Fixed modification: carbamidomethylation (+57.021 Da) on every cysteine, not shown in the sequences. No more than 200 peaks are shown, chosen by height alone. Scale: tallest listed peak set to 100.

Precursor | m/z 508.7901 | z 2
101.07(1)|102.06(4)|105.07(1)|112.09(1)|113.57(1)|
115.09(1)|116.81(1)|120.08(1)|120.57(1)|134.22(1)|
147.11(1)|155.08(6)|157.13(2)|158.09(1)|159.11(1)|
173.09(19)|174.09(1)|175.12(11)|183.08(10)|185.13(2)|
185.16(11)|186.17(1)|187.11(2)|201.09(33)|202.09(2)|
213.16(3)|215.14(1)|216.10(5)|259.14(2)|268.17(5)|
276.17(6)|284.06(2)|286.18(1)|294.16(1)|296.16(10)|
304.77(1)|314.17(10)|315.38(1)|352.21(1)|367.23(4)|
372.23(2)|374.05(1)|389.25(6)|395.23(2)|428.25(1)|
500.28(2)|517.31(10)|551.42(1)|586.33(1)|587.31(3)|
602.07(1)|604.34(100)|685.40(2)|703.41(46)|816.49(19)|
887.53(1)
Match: EALVSQLTR
Conf.: 99%
Other contenders: -
Mods: none; Molecular formula: C43H77N13O15; Matched intensity: 93%; Bonds covered: 8 of 8; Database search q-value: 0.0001
Peaks accounted for:
y1	175.12
y2	276.17
y3	389.25
y4	517.31
y5	604.34
y6	703.41
y6^2	352.21
y7	816.49
y8	887.53
b2	201.09
b3	314.17
y1-NH3	158.09
y2-NH3	259.14
y3-NH3	372.23
y5-H2O	586.33
y5-NH3	587.31
y5-NH3^2	294.16
y6-H2O	685.40
b2-H2O	183.08
b3-H2O	296.16
b4-H2O	395.23
a1	102.06
a2	173.09
a3	286.18
precursor-NH3^2	500.28
internal AL-CO	157.13
internal VS-CO	159.11
internal AL	185.13
internal LV-CO	185.16
internal VS	187.11
internal LV	213.16
internal LT	215.14
internal SQ	216.10
internal LVSQ	428.25
imm Q	101.07
imm R-NH3	112.09
a2 13C	174.09
internal LV-CO 13C	186.17
b2 13C	202.09

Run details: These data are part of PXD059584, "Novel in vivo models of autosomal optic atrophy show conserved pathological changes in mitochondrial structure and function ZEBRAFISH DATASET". The sample is from Danio rerio. The proteins underwent trypsin digestion. The mass spectrometer used for acquisition was Q Exactive. Fragment m/z values are singly charged equivalents where a charge could be assigned, and as recorded otherwise.